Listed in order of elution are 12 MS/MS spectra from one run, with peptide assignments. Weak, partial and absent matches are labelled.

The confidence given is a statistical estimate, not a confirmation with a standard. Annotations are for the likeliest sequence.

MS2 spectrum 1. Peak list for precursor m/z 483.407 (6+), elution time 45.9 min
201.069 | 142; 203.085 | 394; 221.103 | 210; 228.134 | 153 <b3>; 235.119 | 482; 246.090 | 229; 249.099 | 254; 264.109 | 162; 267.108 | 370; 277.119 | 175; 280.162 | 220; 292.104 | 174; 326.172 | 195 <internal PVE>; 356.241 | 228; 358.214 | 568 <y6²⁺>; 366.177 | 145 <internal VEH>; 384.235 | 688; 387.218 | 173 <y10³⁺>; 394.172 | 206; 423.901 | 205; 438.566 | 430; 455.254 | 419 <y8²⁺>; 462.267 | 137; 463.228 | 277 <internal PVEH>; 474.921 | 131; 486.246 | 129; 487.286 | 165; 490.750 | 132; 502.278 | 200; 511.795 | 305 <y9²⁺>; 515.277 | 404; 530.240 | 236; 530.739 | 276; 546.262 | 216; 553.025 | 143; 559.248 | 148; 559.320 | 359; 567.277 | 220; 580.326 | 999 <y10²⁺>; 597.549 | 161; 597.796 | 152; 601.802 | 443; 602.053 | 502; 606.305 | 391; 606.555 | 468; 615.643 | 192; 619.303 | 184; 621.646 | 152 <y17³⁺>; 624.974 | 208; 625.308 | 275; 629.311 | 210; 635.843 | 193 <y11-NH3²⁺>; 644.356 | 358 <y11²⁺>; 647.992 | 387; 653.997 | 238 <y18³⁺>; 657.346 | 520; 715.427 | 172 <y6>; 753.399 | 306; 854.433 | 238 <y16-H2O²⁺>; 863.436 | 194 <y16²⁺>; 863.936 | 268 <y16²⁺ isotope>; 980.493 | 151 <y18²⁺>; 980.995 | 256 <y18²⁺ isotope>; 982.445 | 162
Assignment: GVAMNPVEHPHGGGNH[Oxidation]QHIGHPSTVRR with an M+1 precursor (tentative) or GVAM[Oxidation]NPVEHPHGGGNHQHIGHPSTVRR with an M+1 precursor (speculative) or GVAMNPVEHP[Oxidation]HGGGNHQHIGHPSTVRR with an M+1 precursor (speculative) or GVAMNPVEHPH[Oxidation]GGGNHQHIGHPSTVRR with an M+1 precursor (speculative)
These differ only in where the modification sits.

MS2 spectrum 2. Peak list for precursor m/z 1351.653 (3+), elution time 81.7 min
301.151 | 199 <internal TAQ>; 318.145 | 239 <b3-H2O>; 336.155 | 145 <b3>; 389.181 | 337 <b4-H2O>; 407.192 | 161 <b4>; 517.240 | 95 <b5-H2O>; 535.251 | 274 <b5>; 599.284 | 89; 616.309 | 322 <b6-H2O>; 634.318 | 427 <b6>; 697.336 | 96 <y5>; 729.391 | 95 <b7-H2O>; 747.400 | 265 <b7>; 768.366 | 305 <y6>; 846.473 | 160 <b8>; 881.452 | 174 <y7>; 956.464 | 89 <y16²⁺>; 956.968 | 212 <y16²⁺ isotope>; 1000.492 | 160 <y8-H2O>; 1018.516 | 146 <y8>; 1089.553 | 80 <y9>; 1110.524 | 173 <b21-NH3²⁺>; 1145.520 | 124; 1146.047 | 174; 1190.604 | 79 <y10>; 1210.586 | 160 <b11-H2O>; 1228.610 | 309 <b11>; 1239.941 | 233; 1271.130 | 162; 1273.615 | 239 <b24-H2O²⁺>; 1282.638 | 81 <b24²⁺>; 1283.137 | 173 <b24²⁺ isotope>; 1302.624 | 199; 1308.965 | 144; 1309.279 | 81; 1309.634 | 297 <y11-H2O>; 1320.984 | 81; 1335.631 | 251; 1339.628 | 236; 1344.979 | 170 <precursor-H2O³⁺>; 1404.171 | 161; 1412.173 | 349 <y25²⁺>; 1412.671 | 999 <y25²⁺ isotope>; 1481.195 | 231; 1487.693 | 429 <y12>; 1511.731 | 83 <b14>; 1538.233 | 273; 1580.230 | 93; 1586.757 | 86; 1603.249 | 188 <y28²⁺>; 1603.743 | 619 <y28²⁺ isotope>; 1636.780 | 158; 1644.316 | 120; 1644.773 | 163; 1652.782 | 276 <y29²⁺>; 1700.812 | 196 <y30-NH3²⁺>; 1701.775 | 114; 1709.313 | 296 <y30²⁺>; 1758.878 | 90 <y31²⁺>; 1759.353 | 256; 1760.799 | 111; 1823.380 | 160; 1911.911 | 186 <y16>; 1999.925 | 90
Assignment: SFTAQVIVMNHPGEIHAGYSPVLDC[Carbamidomethyl]HTAHIAC[Carbamidomethyl]KFDK with an M+2 precursor (good)
Molecular formula: C179H272N50O52S3

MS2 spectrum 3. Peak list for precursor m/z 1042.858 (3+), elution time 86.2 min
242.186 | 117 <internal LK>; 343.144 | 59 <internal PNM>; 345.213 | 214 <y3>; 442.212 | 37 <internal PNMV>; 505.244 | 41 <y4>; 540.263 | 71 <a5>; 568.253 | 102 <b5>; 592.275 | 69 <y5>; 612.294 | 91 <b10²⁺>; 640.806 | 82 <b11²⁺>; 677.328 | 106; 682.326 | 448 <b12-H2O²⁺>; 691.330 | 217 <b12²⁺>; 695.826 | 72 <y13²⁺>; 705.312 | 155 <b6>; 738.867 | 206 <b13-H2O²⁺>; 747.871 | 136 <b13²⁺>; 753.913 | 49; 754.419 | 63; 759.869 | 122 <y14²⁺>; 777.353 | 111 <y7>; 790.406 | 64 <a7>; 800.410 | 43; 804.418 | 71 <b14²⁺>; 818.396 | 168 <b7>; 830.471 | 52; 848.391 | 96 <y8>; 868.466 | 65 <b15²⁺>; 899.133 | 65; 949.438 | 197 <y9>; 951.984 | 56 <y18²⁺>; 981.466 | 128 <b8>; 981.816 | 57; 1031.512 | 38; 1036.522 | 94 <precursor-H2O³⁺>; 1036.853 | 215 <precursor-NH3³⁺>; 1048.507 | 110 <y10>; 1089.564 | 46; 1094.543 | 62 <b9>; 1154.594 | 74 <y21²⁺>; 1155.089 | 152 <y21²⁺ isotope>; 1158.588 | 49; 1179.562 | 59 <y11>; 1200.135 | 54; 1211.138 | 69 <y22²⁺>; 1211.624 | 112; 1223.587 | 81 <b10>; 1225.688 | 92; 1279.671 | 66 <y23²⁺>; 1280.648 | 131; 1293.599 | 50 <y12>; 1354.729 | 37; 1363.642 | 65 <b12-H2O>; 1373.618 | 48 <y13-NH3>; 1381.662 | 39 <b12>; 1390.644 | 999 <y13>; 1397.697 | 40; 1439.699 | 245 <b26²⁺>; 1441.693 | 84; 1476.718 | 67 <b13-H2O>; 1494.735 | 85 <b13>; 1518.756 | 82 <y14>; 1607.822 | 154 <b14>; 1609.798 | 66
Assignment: ALMDHHIYLEGTLLKPNMVTAGQSC[Carbamidomethyl]PTK with an M+1 precursor (firm)
Molecular formula: C136H221N37O41S3

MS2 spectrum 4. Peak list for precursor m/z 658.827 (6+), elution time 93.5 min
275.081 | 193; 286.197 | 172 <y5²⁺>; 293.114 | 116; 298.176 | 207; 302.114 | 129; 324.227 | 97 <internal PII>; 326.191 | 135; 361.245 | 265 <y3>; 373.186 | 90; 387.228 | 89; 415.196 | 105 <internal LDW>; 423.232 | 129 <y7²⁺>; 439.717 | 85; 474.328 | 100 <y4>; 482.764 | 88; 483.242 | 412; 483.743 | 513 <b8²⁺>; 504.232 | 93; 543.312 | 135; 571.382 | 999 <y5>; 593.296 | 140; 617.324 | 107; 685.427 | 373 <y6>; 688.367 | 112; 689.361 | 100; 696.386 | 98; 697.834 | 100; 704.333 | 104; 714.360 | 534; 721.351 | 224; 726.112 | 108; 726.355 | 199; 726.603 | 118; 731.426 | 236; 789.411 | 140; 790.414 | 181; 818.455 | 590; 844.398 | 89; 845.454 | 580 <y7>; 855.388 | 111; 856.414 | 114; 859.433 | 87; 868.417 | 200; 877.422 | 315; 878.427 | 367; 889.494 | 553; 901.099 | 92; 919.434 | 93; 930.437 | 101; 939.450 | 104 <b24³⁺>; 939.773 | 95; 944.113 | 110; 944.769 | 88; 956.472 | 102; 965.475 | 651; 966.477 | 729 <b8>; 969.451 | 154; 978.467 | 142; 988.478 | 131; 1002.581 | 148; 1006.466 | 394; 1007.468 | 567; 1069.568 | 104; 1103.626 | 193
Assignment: ATLDWLEHNQSAEKEEIDAHQKELEGVC[Carbamidomethyl]NPIITK with an M+2 precursor (speculative) or ATLDWLEHN[Deamidated]QSAEKEEIDAHQKELEGVC[Carbamidomethyl]NPIITK with an M+1 precursor (speculative)
The extra dalton could be deamidation or an isotope peak.

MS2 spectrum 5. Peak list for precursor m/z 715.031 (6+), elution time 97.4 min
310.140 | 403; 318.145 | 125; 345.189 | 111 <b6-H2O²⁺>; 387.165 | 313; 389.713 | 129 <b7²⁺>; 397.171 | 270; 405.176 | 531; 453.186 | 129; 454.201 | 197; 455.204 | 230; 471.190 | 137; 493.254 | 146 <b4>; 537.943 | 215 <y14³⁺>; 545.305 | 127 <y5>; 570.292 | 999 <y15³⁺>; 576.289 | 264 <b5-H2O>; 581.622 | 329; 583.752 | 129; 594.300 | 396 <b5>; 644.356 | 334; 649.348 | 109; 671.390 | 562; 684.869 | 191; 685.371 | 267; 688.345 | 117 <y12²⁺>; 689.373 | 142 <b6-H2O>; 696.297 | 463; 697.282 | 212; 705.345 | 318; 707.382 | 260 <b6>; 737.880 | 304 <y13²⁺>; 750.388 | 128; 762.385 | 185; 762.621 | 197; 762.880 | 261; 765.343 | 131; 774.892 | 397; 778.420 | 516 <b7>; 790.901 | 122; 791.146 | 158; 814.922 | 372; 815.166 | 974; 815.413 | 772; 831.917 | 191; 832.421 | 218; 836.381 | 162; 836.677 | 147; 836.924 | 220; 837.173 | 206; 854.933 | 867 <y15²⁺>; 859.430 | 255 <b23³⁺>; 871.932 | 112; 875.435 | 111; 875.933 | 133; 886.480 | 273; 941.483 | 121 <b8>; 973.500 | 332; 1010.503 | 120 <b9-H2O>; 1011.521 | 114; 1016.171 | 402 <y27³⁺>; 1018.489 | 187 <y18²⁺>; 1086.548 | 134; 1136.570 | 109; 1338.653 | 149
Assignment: HNIQTIAYSPLGSLDRPWAKPDDPHVMRDPTMVALADR with an M+1 precursor (good)
Molecular formula: C188H295N55O56S2

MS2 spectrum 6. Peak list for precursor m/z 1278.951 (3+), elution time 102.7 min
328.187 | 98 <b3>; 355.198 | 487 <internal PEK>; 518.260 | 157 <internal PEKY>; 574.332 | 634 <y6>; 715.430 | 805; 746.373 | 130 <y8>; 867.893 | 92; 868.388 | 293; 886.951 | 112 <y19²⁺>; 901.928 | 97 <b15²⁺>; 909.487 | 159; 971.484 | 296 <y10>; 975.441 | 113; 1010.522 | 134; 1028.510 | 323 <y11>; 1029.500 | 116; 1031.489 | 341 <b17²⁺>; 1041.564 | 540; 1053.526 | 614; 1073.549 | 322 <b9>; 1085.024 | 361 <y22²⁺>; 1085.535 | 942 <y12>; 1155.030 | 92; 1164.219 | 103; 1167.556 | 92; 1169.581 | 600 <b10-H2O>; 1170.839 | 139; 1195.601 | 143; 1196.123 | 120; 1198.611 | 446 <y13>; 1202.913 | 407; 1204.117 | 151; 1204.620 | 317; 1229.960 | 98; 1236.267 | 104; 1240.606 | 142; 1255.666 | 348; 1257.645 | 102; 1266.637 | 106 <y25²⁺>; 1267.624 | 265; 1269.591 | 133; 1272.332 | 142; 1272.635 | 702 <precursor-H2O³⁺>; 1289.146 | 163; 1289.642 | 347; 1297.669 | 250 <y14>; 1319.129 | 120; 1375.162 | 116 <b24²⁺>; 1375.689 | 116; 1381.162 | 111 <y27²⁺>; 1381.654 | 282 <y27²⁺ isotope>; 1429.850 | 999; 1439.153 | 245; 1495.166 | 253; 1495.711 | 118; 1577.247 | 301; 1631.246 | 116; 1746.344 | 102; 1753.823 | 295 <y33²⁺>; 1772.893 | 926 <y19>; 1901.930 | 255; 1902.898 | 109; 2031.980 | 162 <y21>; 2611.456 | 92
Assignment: EVVPEKYIDNDTVYHMQPSGSFVIGGPQGDAGLTGR with an M+1 precursor (fair) or EVVPEKYIDN[Deamidated]DTVYHMQPSGSFVIGGPQGDAGLTGR (speculative)
The extra dalton could be deamidation or an isotope peak.

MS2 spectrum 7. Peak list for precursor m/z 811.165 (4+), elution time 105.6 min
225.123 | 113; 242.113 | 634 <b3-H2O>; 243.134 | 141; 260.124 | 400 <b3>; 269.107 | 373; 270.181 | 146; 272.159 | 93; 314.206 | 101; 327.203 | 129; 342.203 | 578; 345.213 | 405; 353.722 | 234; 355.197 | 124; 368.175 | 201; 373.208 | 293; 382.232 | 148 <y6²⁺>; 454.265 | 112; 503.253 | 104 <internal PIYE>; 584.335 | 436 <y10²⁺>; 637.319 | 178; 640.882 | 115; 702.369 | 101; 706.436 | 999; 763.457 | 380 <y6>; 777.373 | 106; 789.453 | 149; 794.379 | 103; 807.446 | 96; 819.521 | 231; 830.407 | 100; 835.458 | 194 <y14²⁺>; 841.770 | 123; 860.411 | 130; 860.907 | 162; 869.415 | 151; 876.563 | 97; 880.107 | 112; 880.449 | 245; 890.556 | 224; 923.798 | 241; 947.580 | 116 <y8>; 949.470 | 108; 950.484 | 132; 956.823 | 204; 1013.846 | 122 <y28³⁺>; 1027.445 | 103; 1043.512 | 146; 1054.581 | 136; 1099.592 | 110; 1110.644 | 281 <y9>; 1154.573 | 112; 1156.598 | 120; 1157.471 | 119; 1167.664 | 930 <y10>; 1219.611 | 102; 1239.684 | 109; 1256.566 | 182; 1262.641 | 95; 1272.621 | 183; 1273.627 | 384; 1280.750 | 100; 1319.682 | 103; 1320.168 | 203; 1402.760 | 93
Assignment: TTGVVFDSGDGVSHNVPIYEGYALPH[Carbamidomethyl]AILR (speculative) or TTGVVFDSGDGVSH[Carbamidomethyl]NVPIYEGYALPHAILR (speculative)
These differ only in where the modification sits.

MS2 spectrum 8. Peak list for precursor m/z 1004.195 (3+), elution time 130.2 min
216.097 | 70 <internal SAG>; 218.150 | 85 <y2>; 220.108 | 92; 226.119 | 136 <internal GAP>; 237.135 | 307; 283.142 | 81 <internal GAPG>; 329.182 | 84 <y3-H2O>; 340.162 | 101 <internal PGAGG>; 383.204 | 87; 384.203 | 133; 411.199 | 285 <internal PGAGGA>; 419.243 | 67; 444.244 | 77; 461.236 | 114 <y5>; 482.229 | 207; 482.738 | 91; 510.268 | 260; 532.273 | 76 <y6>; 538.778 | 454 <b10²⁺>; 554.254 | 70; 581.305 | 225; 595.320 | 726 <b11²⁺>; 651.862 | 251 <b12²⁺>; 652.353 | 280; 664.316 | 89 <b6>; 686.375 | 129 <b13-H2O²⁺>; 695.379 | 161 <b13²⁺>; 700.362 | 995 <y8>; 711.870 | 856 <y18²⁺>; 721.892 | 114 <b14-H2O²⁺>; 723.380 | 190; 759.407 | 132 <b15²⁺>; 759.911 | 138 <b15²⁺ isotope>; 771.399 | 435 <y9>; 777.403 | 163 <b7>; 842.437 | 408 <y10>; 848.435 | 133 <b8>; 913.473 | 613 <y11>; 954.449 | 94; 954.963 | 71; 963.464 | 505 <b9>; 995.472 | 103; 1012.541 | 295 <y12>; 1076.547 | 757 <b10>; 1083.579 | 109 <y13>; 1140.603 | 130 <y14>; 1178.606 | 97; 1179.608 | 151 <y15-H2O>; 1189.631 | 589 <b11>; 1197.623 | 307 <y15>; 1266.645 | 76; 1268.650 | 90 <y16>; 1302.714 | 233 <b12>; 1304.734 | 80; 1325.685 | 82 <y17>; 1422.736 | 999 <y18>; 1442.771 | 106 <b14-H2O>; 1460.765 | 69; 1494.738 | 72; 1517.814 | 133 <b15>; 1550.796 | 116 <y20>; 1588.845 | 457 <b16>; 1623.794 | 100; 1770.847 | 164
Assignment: [Carbamyl]-ALQGHNIADLILSAGAPGAGGAVAAAPAAGGEAK (tentative)

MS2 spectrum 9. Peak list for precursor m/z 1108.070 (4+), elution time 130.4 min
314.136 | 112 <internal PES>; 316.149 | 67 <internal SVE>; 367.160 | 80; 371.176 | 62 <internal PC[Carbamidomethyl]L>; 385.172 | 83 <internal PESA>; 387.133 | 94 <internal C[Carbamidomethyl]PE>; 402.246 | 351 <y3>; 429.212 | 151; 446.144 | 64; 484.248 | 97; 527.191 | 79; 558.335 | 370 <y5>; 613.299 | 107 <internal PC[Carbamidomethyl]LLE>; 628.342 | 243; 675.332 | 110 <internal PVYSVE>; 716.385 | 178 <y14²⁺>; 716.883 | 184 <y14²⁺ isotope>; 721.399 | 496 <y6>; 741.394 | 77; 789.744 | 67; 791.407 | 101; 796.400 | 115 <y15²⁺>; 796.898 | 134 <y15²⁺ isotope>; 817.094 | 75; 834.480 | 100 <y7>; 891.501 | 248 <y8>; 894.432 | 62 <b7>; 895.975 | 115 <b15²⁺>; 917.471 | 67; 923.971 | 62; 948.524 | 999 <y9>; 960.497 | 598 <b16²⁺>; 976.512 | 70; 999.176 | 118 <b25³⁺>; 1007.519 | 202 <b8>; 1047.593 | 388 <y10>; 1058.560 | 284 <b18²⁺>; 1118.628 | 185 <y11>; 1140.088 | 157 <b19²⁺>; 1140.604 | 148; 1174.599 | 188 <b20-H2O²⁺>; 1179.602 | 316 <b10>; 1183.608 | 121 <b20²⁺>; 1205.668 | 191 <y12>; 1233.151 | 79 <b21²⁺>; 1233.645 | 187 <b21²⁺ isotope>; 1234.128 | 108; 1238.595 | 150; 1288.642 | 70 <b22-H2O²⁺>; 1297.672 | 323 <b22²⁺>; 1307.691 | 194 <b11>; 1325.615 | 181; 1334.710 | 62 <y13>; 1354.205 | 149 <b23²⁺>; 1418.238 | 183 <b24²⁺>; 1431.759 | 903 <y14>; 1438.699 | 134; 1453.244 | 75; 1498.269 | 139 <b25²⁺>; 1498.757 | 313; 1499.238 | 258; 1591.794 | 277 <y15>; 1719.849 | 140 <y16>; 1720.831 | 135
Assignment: RVLYAC[Carbamidomethyl]MLTAKPC[Carbamidomethyl]LLEPVYSVEIQC[Carbamidomethyl]PESAVGGIYGVLNR with an M+3 precursor (firm)
Molecular formula: C196H317N51O57S4

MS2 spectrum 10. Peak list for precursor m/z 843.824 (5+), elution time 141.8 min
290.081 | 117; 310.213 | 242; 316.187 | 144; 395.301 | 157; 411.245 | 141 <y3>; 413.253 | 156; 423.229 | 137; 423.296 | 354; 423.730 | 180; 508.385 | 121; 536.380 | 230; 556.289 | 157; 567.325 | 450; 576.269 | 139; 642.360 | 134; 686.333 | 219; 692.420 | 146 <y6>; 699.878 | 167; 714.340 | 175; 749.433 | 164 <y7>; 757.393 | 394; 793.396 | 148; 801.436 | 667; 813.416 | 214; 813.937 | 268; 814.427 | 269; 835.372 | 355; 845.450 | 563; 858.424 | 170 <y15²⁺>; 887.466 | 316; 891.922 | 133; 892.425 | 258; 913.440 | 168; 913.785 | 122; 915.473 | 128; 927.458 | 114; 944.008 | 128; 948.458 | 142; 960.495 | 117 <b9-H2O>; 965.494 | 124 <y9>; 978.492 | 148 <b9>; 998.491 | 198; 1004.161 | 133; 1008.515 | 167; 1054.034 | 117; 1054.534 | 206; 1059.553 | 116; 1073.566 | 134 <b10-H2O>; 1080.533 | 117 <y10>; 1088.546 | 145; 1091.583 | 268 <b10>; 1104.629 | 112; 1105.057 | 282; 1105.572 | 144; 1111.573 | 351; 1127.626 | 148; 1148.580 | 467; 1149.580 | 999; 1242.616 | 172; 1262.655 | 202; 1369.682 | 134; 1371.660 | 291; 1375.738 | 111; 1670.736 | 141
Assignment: KYSVWIGGSILASLSTFQQMWISKQEYDESGPAIVHR with an M+3 precursor (speculative) or KYSVWIGGSILASLSTFQQ[Deamidated]MWISKQEYDESGPAIVHR with an M+2 precursor (speculative) or KYSVWIGGSILASLSTFQ[Deamidated]QMWISKQEYDESGPAIVHR with an M+2 precursor (speculative)
The extra dalton could be deamidation or an isotope peak.

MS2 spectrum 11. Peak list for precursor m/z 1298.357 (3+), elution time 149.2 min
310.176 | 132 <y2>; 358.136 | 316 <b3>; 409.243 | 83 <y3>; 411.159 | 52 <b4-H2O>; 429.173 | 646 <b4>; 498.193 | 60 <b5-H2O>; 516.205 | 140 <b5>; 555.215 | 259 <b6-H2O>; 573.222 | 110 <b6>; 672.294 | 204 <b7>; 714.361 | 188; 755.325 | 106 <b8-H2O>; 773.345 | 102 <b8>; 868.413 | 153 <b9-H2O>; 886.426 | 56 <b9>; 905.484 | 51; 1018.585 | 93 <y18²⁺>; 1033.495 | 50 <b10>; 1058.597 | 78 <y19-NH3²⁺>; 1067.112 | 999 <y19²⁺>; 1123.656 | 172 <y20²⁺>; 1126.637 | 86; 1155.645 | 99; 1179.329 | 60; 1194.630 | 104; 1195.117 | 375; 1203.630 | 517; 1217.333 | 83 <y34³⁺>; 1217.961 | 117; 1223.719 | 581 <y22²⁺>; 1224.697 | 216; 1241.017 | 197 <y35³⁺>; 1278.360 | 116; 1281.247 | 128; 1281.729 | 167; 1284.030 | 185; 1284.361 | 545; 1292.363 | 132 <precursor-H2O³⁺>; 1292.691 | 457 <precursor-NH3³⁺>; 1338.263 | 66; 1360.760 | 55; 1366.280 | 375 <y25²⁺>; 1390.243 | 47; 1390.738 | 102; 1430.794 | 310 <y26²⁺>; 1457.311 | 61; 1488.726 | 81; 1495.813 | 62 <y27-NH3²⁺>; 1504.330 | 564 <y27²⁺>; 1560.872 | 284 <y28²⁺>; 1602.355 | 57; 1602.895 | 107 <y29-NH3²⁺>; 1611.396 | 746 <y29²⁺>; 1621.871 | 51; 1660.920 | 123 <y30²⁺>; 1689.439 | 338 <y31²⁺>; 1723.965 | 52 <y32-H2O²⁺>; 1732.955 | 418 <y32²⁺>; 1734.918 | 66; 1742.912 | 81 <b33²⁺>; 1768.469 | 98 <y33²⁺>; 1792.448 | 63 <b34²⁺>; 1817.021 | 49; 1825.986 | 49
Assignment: [Carbamyl]-EANASGVTLFEGLDSILPPSRPSGLPLRLPLQDVYK (tentative)

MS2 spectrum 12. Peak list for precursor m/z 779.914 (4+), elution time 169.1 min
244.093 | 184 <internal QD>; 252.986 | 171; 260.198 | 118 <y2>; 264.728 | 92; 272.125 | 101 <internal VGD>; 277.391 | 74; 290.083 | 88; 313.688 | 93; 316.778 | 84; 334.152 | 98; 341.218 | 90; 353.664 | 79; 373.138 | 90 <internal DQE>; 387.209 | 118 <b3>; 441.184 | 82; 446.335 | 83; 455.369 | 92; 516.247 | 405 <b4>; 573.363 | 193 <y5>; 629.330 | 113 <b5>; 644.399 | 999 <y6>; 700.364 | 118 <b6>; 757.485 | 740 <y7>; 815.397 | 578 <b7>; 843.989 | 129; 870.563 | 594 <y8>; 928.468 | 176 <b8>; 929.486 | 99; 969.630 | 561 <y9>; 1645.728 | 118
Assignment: ILC[Carbamidomethyl]ELADLQDQEVGDGTTSVVILAAELLK with an M+3 precursor (good)
Molecular formula: C135H229N33O48S

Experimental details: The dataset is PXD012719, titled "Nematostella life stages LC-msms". Sample species: Nematostella vectensis. Proteolytic enzyme: trypsin. Fragmentation by HCD; spectra measured on Q Exactive.